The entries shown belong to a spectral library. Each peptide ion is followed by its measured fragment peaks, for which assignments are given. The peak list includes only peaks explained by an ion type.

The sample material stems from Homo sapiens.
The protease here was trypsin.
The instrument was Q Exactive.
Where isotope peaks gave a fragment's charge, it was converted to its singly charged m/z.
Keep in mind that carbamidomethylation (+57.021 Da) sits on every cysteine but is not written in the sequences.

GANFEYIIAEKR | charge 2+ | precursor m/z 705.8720
362.181 26 a4
390.173 16 b4
391.160 26 int NFE
491.225 12 a5
502.195 13 b5-NH3
503.292 66 y4
519.219 23 b5
616.376 111 y5
641.846 31 y10++
665.258 17 b6-NH3
677.364 12 y11++
682.284 23 b6
697.359 38 p-NH3++
729.461 94 y6
892.524 105 y7
1021.561 47 y8
1168.635 46 y9
1265.656 21 y10-NH3
1410.728 999 p
Confidence in the match: 0.99

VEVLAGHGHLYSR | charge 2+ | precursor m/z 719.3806
328.186 26 b3
425.212 14 y3
710.868 10 p-NH3++
732.385 35 y6
869.437 33 y7
926.459 39 y8
997.496 19 y9
1110.584 36 y10
1209.649 88 y11
1437.758 999 p
Confidence in the match: 0.99